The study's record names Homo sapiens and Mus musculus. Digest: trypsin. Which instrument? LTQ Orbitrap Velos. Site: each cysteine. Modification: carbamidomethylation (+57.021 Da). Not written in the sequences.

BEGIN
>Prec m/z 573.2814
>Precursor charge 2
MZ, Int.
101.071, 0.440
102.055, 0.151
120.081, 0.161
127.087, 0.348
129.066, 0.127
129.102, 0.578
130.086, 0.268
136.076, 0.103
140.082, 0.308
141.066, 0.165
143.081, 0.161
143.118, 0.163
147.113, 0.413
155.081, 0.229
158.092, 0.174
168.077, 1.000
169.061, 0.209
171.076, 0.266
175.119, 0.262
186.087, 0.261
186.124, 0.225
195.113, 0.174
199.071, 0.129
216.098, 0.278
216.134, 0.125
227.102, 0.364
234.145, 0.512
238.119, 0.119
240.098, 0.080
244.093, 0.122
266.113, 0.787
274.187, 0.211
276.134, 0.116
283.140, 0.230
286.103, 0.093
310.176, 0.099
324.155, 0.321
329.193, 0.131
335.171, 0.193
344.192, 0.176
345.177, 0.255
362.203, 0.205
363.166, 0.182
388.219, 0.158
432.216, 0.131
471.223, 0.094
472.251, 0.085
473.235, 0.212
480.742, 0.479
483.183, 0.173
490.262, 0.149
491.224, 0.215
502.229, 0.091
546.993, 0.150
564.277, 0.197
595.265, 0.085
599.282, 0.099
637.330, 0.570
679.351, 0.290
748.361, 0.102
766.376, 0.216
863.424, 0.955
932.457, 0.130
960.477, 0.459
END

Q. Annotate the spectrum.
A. y1 +K at 147.11; y2 +S at 234.15; y3 +Q at 362.20; y4 +Q at 490.26; y5 +F at 637.33; y6 +E at 766.38; y7 +P at 863.42; y7^2 at 432.22; y8 +P at 960.48; y8^2 at 480.74; b2 +QG at 186.09; b3 +P at 283.14; y1-18 at 129.10; y1-17 at 130.09; y2-18 at 216.13; y3-18 at 344.19; y3-17 at 345.18; y4-18 at 472.25; y4-17 at 473.24; y6-18 at 748.36; b2-18 at 168.08; b2-17 at 169.06; b3-17 at 266.11; b4-17 at 363.17; b5-18 at 491.22; a1 at 101.07; a2 at 158.09; parent-18^2 at 564.28; internal-GP-28 at 127.09; internal-GP at 155.08; internal-PP at 195.11; internal-QS at 216.10; internal-PE at 227.10; internal-FQ at 276.13; internal-PPE at 324.16; internal-PPEF at 471.22; internal-PEFQ at 502.23; internal-PPEFQ at 599.28; imm E at 102.06; imm F at 120.08

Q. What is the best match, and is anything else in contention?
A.
- QGPPEFQQSK, 99%

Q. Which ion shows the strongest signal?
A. For m/z 168.077, the assignment is b2-18: the first 2 residues (QG), charge 1+ after loss of water.

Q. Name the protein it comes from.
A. EMILIN-2 (Emilin2, D0ESZ4, Mus musculus), residues 177 to 186.